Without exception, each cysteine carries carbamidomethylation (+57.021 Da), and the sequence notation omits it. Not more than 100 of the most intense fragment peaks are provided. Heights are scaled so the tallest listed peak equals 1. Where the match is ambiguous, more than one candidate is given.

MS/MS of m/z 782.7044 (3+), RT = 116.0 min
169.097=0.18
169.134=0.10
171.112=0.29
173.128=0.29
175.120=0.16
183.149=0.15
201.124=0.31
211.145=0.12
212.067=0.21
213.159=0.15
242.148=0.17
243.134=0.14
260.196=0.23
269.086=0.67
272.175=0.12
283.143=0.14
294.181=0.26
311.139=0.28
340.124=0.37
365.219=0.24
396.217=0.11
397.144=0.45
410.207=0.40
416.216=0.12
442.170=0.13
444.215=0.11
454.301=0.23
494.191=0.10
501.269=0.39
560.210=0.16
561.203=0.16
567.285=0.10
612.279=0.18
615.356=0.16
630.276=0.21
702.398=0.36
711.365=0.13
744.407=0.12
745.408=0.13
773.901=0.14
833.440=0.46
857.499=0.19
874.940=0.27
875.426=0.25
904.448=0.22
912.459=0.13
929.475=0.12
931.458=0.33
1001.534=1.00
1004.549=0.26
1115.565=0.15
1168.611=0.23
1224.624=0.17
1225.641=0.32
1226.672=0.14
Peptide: GIEGSWVDICNNPAMEAEILK - 90%
PTMs: only the fixed ones
Elemental formula: C101H160N26O34S2
Calculated monoisotopic mass: 2345.1032 Da
Bonds covered: 8 of 20
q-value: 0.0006
Order not fixed by the main ion series: G1-I2, E3-S5, V7-N11, P13-A14, E16-I19, L20-K21
Peak labels: y2 (260.196), y6 (702.398), y7 (833.440), y9 (1001.534), y9++ (501.269), y10 (1115.565), b2 (171.112), b5 (444.215), b6 (630.276), b6-H2O (612.279)

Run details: The biological source of the sample is Cricetulus griseus. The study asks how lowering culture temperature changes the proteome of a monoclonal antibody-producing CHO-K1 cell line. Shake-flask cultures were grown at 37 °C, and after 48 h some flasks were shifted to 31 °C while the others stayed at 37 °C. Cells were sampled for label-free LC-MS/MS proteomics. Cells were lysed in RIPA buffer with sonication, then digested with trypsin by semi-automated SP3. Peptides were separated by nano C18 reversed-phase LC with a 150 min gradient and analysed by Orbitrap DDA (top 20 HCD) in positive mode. Sample conditions: strain: CHO-K1 (monoclonal antibody producing); material: cells; medium: SFM-II; treatment: temperature shift to 31 °C. Digested with trypsin. Run on Orbitrap Eclipse, fragmented with HCD.